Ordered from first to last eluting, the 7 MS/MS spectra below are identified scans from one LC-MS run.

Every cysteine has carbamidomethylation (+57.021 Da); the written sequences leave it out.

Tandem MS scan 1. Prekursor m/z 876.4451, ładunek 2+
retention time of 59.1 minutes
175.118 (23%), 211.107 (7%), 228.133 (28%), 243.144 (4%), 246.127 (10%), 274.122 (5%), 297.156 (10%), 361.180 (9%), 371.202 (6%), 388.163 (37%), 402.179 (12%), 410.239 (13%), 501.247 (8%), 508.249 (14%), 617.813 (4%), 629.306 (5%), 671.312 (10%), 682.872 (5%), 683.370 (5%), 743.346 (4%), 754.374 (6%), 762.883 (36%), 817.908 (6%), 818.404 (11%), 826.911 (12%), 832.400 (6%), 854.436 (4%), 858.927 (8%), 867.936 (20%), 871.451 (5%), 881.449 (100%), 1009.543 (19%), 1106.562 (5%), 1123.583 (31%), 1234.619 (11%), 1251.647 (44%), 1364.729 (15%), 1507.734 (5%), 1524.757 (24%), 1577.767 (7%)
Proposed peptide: VQCIQNKPLYFADR [0.99]
Precursor error: -3.9 ppm; Organism: Cricetulus griseus; Order taken from the database: P8-L9, A12-D13
Identified fragments:
175.118  y1
211.107  b2-NH3
228.133  b2
243.144  int(NK)
246.127  int(CI-CO)
274.122  int(CI)
361.180  y3
371.202  int(QNK)
388.163  b3
402.179  int(QCI)
501.247  b4
508.249  y4
617.813  y10-NH3²⁺
629.306  b5
671.312  y5
682.872  y11²⁺
683.370  y11²⁺+i
743.346  b6
754.374  y12-NH3²⁺
762.883  y12²⁺
817.908  y13-H2O²⁺
818.404  y13-NH3²⁺
826.911  y13²⁺
867.936  p-NH3²⁺
871.451  b7
881.449  y7
1009.543  y8
1106.562  y9-NH3
1123.583  y9
1234.619  y10-NH3
1251.647  y10
1364.729  y11
1507.734  y12-NH3
1524.757  y12
1577.767  b13

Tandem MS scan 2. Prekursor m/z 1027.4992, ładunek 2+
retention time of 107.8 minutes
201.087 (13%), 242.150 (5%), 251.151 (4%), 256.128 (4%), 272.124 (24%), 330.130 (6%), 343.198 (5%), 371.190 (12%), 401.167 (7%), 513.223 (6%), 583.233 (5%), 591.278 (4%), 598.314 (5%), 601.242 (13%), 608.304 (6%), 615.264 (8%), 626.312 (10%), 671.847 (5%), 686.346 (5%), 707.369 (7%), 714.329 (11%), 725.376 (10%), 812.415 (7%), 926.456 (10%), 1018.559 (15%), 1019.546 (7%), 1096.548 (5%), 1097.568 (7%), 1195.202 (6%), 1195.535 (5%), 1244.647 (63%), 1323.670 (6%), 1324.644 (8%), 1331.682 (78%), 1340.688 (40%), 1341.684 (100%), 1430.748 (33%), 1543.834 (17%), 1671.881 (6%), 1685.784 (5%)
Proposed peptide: AEAVDDIPFGITSNSGVFSK [0.90]
Precursor error: -8.1 ppm; Order taken from the database: A1-E2, P8-F9, G10-I11, T12-K20
Identified fragments:
201.087  b2
272.124  b3
330.130  int(VDD)
343.198  a4
371.190  b4
401.167  int(AVDD)
583.233  b6-H2O
601.242  b6
714.329  b7
926.456  y9
1096.548  y11
1323.670  y13-NH3
1340.688  y13

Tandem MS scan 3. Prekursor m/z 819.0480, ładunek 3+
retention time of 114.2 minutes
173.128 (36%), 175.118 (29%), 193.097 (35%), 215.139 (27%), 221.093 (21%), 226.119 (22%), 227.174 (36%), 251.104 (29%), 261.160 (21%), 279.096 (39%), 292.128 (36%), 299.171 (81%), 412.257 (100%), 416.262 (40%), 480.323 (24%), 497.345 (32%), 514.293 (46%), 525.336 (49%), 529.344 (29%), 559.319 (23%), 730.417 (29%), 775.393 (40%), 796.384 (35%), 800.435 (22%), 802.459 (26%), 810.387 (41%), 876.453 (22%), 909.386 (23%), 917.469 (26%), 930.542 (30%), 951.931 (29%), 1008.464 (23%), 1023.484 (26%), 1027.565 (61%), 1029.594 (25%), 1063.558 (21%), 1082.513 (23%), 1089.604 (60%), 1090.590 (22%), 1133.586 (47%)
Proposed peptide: DYIQSTMETENDPQCLLGLAR at M+1 [0.85]
Organism: Cricetulus griseus; Order taken from the database: D1-Y2, I3-D12, P13-Q14, C15-L16, G18-A20
Identified fragments:
175.118  y1
251.104  a2
279.096  b2
416.262  y4
514.293  y9²⁺
529.344  y5
802.459  y7
1023.484  y18-NH3²⁺
1027.565  y9

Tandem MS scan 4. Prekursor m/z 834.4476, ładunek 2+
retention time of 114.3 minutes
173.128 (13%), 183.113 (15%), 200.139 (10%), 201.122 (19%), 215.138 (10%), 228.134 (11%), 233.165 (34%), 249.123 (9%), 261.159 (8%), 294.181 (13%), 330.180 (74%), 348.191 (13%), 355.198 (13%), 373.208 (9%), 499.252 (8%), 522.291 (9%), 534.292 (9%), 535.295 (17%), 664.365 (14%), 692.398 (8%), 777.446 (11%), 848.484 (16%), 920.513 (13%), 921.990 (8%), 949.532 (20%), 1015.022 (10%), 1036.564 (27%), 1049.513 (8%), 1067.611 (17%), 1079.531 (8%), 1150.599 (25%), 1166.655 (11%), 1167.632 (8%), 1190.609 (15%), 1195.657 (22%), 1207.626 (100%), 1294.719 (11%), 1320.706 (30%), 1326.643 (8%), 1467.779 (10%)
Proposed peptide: VTFIGNSTAIQELFK [0.99]
Precursor error: -7.4 ppm; Order taken from the database: V1-T2, Q11-L13, F14-K15
Identified fragments:
173.128  a2
183.113  b2-H2O
201.122  b2
233.165  int(FI-CO)
249.123  int(TF)
261.159  int(FI)
294.181  y2
330.180  b3-H2O
348.191  b3
373.208  int(STAI)
664.365  y5
777.446  y6
848.484  y7
949.532  y8
1036.564  y9
1150.599  y10
1190.609  y11-NH3
1207.626  y11
1320.706  y12
1467.779  y13

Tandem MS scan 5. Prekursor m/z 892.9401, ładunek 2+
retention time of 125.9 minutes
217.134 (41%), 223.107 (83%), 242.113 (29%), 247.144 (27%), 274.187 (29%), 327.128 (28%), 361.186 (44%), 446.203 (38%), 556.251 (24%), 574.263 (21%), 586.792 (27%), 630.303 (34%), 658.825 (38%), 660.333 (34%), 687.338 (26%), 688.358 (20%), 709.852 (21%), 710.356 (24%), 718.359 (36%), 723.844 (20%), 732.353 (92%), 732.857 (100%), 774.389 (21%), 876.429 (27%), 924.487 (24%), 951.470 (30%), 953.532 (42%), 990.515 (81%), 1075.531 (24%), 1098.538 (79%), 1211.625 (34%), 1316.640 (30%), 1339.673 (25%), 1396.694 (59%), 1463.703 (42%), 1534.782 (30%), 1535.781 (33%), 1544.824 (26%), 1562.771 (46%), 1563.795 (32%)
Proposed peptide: SGPFGQIFRPDNFVFG [0.99]
Precursor error: -1.4 ppm; Order taken from the database: S1-P3, P10-N12, F15-G16
Identified fragments:
223.107  y2
242.113  b3
247.144  int(FV)
327.128  int(PDN)
361.186  int(NFV)
446.203  b5
556.251  b6-H2O
574.263  b6
658.825  b12²⁺
687.338  b7
723.844  b13-NH3²⁺
732.353  b13²⁺
732.857  b13²⁺+i
951.470  y8
990.515  b9
1098.538  y9
1211.625  y10
1316.640  b12
1339.673  y11
1396.694  y12
1463.703  b13
1534.782  a14
1535.781  a14+i
1562.771  b14

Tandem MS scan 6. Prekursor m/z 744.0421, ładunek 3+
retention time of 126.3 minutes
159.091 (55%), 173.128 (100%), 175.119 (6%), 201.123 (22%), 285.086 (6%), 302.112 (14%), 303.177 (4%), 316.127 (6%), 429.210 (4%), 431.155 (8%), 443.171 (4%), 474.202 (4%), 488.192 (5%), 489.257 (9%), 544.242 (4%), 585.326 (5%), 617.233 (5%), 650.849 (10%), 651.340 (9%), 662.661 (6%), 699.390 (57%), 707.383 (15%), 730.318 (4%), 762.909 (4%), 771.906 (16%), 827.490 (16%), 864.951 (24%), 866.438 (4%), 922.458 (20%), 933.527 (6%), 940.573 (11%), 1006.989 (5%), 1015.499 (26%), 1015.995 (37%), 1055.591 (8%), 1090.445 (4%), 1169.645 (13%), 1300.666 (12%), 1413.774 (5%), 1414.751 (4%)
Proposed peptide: TVWDWELMNDIKPIWQR [0.99]
Precursor error: +0.2 ppm; Organism: Cricetulus griseus; Order taken from the database: T1-V2, P13-I14
Identified fragments:
159.091  Imm-W
173.128  a2
175.119  y1
201.123  b2
302.112  int(WD)
303.177  y2
316.127  int(WE)
429.210  int(WEL)
431.155  int(DWE)
474.202  int(LMND)
488.192  int(WDW)
489.257  y3
544.242  int(DWEL)
585.326  y9²⁺
617.233  int(WDWE)
650.849  y10²⁺
699.390  y5
707.383  y11²⁺
762.909  y12-H2O²⁺
771.906  y12²⁺
827.490  y6
864.951  y13²⁺
922.458  y14²⁺
940.573  y7
1006.989  y15-NH3²⁺
1015.499  y15²⁺
1015.995  y15²⁺+i
1055.591  y8
1169.645  y9
1300.666  y10
1413.774  y11

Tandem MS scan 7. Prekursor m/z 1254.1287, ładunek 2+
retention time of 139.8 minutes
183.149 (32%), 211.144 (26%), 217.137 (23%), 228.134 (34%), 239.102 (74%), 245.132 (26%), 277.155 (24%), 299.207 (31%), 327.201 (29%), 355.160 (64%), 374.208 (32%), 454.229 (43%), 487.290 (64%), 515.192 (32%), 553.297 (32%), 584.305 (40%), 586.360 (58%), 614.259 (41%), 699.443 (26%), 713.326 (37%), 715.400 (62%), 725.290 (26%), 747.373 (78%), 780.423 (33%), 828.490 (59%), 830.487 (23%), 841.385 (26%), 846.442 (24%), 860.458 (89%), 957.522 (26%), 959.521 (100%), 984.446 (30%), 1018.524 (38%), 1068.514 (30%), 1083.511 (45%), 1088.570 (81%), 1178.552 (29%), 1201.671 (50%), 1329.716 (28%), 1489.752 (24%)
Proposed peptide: LMEPIYLVEIQCPEQVVGGIYG [0.90]
Precursor error: -2.4 ppm; Order taken from the database: L1-M2, E3-I5, P13-I20, Y21-G22
Identified fragments:
183.149  int(PI-CO)
211.144  int(PI)
217.137  a2
228.134  int(QV)
239.102  y2
245.132  b2
277.155  int(IY)
327.201  int(QVV)
355.160  int(PEQ)
374.208  int(PIY)
454.229  int(PEQV)
487.290  int(PIYL)
515.192  int(QCPE)
553.297  int(PEQVV)
584.305  b5
586.360  int(PIYLV)
715.400  int(PIYLVE)
747.373  b6
860.458  b7
959.521  b8
1018.524  y10
1088.570  b9
1178.552  y11
1201.671  b10
1329.716  b11
1489.752  b12

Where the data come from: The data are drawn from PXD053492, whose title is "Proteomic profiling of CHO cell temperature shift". The specimen is from Cricetulus griseus. Conditions of this sample: strain: CHO-K1 (monoclonal antibody producing); material: cells; medium: SFM-II; treatment: temperature shift to 31 °C. For digestion, trypsin was used. Instrument: Orbitrap Eclipse; fragmentation: HCD.